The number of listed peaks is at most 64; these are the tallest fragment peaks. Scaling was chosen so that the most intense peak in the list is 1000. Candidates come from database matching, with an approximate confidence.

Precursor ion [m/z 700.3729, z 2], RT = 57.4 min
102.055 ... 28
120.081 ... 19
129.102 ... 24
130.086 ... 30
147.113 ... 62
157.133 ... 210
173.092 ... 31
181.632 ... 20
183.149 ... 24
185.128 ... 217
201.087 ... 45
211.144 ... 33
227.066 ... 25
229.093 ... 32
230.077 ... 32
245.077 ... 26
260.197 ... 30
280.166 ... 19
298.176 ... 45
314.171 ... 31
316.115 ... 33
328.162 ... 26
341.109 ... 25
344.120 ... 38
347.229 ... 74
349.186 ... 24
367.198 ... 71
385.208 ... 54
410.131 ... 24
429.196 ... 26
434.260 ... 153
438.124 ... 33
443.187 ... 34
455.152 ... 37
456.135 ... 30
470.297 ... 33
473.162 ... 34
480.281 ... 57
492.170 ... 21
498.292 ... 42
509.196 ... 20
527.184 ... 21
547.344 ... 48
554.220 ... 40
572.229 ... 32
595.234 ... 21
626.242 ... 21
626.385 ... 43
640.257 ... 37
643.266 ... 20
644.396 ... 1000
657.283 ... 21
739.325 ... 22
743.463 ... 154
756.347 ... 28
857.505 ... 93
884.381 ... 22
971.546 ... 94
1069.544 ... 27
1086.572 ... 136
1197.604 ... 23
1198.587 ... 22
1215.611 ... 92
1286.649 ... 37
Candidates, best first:
- LAEDNNVPLSSIK (prob. 99%)
Theoretical neutral mass: 1398.7355 Da
Cleavages seen: 12 of 12
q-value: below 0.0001
What each peak is:
ion	m/z
y(6)	644.396
b(2)	185.128
a(2)	157.133
y(7)	743.463
y(4)	434.260
y(10)	1086.572
y(9)	971.546
y(8)	857.505
y(11)	1215.611
y(3)	347.229
y(1)	147.113
int(PLSS)	385.208
y(5)	547.344
int(PLS)	298.176
int(AE)	201.087
y(6)-H2O	626.385
int(PLSSI)	498.292
int(DNN)	344.120
b(6)-NH3	640.257
y(12)	1286.649
int(EDNN)	473.162
int(DNNV)	443.187
int(PL)	211.144
int(AED)	316.115
int(NN)	229.093
int(DN)	230.077
int(AE-CO)	173.092
b(3)	314.171
y(1)-NH3	130.086
y(2)	260.197
b(7)	756.347
Imm-E	102.055
y(10)-NH3	1069.544
int(ED)	245.077
int(NNV)	328.162
b(4)	429.196
int(ED-H2O)	227.066
int(PL-CO)	183.149
y(1)-H2O	129.102
y(11)-H2O	1197.604
b(7)-NH3	739.325
y(11)-NH3	1198.587
b(6)	657.283
int(PLS-H2O)	280.166

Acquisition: The sample was prepared from Arabidopsis thaliana. Recorded for this sample: genotype: DCS2 overexpression (YFP tag); treatment: immunoprecipitation bait DCS2 (YFP tag). Protease used: trypsin. The instrument in this experiment was Orbitrap Fusion; ions were fragmented by HCD.